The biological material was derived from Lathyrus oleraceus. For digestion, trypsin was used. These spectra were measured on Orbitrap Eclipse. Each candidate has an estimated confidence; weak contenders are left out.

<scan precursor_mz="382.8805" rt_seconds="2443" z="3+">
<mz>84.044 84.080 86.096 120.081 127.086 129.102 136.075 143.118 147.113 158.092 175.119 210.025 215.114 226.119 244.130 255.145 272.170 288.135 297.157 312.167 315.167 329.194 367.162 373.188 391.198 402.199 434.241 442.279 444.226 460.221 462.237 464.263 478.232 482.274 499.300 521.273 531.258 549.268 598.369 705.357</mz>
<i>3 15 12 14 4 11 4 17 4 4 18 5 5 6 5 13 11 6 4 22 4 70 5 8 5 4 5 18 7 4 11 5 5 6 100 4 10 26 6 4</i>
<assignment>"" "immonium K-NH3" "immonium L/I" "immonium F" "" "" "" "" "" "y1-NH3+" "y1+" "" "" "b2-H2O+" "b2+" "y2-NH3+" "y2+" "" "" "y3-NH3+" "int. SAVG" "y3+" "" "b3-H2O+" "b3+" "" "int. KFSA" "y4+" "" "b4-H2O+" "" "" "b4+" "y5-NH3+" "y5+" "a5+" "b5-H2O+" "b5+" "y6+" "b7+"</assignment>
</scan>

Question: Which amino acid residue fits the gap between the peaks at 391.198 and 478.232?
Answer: Delta = 87.034; match: serine (S) (residue mass 87.032).

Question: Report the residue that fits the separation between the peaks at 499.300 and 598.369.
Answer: A gap of 99.069 fits valine (V), residue mass 99.068.

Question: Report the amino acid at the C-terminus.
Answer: Arginine (R).

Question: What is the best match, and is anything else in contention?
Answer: {"DKFSAVGLGPR": 0.99}